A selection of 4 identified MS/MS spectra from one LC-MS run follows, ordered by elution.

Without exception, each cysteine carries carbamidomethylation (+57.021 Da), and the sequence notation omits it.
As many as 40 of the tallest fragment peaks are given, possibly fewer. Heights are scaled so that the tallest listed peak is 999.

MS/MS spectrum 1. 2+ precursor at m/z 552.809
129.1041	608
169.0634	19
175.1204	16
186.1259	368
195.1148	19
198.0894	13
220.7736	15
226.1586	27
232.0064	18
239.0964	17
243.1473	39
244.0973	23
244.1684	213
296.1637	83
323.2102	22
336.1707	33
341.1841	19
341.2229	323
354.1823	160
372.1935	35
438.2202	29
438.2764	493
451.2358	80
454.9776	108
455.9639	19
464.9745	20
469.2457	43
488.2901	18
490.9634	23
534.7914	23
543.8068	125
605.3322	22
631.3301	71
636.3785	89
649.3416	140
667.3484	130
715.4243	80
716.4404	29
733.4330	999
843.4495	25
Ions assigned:
y2 244.17
y3 341.22
y4 438.28
y6 636.38
y7 733.43
y10^2 488.29
b3 244.10
b4 372.19
b5 469.25
b7 667.35
y1-18 129.10
y2-18 226.16
y3-18 323.21
y7-18 715.42
b2-18 169.06
b4-18 354.18
b5-18 451.24
b7-18 649.34
b9-18 843.45
precursor-18^2 543.81
int GK 186.13
int PP 195.11
int GGK 243.15
int PPT 296.16
Interpretation: EGGKPPTPPPK [0.99]
Share of listed intensity explained: 90% | Precursor neutral mass: 1103.603 Da | Stretches of unproven order: P6-T7, P10-K11

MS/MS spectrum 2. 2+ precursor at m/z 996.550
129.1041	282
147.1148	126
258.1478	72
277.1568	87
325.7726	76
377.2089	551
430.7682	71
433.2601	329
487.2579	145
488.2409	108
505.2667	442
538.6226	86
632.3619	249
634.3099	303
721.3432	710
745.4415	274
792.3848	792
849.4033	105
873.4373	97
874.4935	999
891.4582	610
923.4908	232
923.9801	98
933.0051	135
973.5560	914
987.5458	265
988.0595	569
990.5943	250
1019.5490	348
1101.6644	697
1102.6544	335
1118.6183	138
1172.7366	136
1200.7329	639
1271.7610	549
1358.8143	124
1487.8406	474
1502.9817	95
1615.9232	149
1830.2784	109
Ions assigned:
y1 147.11
y3 377.21
y4 505.27
y5 634.31
y6 721.34
y7 792.38
y8 891.46
y9 1019.55
y10 1118.62
b2 277.16
b3 433.26
b5 632.36
b6 745.44
b7 874.49
b8 973.56
b9 1101.66
b10 1200.73
b11 1271.76
b12 1358.81
b13 1487.84
b14 1615.92
b16^2 923.49
y1-18 129.10
y2-18 258.15
y4-18 487.26
y4-17 488.24
y8-18 873.44
a10 1172.74
precursor-18^2 987.55
Interpretation: LYRAQLEVKVASEQTEK [0.99]
Share of listed intensity explained: 85% | Precursor neutral mass: 1991.085 Da | Stretches of unproven order: L1-Y2, A4-Q5, T15-E16

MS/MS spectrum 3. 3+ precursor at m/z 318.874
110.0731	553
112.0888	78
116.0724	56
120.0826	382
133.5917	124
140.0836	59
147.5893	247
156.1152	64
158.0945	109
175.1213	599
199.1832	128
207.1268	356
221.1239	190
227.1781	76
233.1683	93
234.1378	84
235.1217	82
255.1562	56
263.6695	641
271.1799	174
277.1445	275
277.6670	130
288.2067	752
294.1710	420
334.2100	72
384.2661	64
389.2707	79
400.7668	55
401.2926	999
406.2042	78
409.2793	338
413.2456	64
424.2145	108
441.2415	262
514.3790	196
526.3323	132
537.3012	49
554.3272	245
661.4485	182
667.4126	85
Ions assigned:
y1 175.12
y2 288.21
y3 401.29
y4 514.38
y5 661.45
y6^2 409.28
b2 294.17
b2^2 147.59
b3 441.24
b3^2 221.12
b4 554.33
b4^2 277.67
b5 667.41
b5^2 334.21
y1-17 158.09
y2-17 271.18
y3-17 384.27
y6-17^2 400.77
b2-17 277.14
b3-17 424.21
b4-17 537.30
a3 413.25
a4 526.33
int IL-28 199.18
int IL 227.18
immonium H 110.07
immonium R-17 112.09
immonium F 120.08
Interpretation: HRFILLR [0.99]
Share of listed intensity explained: 80% | Precursor neutral mass: 953.600 Da | Stretches of unproven order: none

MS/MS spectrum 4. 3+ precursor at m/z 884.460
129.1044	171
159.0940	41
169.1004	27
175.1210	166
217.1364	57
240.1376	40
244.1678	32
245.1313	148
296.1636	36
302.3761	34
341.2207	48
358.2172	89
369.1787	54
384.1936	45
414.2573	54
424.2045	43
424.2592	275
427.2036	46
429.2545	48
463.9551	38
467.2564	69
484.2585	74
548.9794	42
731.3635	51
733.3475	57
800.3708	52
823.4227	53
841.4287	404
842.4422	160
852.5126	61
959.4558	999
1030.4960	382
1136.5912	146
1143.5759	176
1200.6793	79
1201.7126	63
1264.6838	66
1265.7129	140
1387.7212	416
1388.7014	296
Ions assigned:
y1 175.12
y7 733.35
y9 959.46
y10 1030.50
y11 1143.58
y13 1387.72
b4 484.26
b7 841.43
b10 1136.59
b11 1264.68
y4-17 427.20
b7-18 823.42
int AP 169.10
int PF-28 217.14
int PF 245.13
int PPT 296.16
int PFL 358.22
int PPTK 424.26
int PFLA 429.25
Interpretation: ETPRPLM[Oxidation]PPTKPFLAPETTSPGDR [0.90]
Share of listed intensity explained: 69% | Precursor neutral mass: 2650.358 Da | Stretches of unproven order: E1-R4, P5-M7, P8-T10, P12-F13, P16-E17, T18-D23

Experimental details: Species sampled: Homo sapiens. The protease here was trypsin. Spectra were acquired by HCD fragmentation.